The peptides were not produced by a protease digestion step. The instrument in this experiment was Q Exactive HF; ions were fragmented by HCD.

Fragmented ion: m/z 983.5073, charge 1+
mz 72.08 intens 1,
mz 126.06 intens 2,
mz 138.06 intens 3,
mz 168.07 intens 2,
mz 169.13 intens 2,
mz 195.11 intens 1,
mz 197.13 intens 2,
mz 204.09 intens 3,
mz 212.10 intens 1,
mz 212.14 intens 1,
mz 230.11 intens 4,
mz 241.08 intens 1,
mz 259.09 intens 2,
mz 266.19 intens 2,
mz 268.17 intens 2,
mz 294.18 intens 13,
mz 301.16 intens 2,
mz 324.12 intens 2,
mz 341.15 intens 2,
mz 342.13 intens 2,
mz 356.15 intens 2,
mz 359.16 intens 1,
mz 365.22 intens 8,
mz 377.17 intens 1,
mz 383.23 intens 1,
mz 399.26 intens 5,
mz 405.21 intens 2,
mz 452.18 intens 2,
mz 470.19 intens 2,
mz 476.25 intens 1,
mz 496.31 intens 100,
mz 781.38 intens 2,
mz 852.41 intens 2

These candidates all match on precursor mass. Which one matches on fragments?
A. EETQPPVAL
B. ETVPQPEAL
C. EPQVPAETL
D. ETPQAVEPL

A = EETQPPVAL. A count of matched b and y ions gives 5 for A, 2 for B, 1 for C and 1 for D.

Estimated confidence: secure
Peak assignments: 496.31 -> y5, 294.18 -> internal PPV, 365.22 -> internal PPVA, 399.26 -> y4, 230.11 -> internal TQ, 470.19 -> b4-H2O, 341.15 -> internal ETQ-H2O, 259.09 -> b2, 197.13 -> internal PV, 781.38 -> b7, 268.17 -> internal PVA, 169.13 -> internal PV-CO, 852.41 -> b8, 359.16 -> internal ETQ, 195.11 -> internal PP, 212.10 -> internal TQ-H2O, 72.08 -> immonium V